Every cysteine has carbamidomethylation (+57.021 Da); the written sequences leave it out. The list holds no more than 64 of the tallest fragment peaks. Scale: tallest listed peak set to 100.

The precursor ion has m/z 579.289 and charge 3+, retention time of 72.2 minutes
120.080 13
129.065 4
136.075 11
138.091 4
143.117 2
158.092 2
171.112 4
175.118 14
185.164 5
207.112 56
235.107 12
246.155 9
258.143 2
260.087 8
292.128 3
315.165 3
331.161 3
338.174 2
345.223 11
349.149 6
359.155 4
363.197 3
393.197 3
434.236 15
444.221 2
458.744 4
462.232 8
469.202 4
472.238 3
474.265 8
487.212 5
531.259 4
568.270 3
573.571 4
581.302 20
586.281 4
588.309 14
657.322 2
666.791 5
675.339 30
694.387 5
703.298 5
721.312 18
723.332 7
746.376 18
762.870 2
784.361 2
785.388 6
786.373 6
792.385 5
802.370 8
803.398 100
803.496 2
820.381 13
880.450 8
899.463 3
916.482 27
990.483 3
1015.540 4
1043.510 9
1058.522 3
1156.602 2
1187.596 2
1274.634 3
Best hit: SFGGISGDVLGASNEVAR (99%)
Modified residues: none | Intensity explained: 81% | Taxon: Nitrososphaera viennensis
Matched peaks: y8 803.398; a2 207.112; y6 675.339; y9 916.482; b8 721.312; y7 746.376; a5 434.236; y5 588.309; y1 175.118; b9 820.381; immonium F 120.080; b2 235.107; y3 345.223; b12-H2O 1043.510; y2 246.155; y4 474.265; internal SGD 260.087; b9-H2O 802.370; b5 462.232; y8-NH3 786.373; b4 349.149; y8-H2O 785.388; b8-H2O 703.298; a9 792.385; internal GA 129.065; internal GI 171.112; y9++ 458.744; internal SGDV 359.155; b6-H2O 531.259; y10 1015.540; y13 1274.634; internal GGIS 315.165; b3 292.128; y8-H2O++ 393.197; b11 990.483; y1-NH3 158.092; internal GI-CO 143.117; y6++ 338.174; y6-H2O 657.322; y12 1187.596; b5-H2O 444.221; internal GIS 258.143

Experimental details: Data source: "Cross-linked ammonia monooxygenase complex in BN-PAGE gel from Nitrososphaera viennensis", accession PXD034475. The sample was taken from Nitrososphaera viennensis EN76. The sample: strain: EN76; material: membrane protein complex (ammonia monooxygenase band); treatment: DSSO cross-linking; medium: freshwater medium with ammonium chloride and pyruvate, continuous culture; extract: DDM membrane extract, BN-PAGE band 7. Digestion protease: trypsin. The spectra come from Q Exactive HF, and fragmentation was by HCD.